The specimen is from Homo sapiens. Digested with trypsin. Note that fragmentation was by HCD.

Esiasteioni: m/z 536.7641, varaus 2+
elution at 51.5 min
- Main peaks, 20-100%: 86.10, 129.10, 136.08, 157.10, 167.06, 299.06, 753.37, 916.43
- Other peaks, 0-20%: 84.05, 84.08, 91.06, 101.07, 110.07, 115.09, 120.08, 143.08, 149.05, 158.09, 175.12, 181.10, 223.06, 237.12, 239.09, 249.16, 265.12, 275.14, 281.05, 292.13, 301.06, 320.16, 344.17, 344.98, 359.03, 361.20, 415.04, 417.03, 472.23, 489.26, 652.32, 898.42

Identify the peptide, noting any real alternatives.
(+43.01)-IYTYQWR, 99%

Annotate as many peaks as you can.
imm(Q-NH3) 84.05; imm(L/I) 86.10; imm(Q) 101.07; a1 129.10; imm(Y) 136.08; b1 157.10; y1-NH3 158.09; y1 175.12; int(YT-CO) 237.12; int(YT) 265.12; int(YQ) 292.13; b2 320.16; y2-NH3 344.17; y2 361.20; y3-NH3 472.23; y3 489.26; y4 652.32; y5 753.37; b6 898.42; y6 916.43

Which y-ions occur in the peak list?
y1, y2, y3, y4, y5 and y6.

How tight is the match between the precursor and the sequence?
The theoretical m/z is 536.7642, which gives an error of -0.1 ppm.

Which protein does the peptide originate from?
Nidogen-1 (NID1, P14543), residues 604 to 610.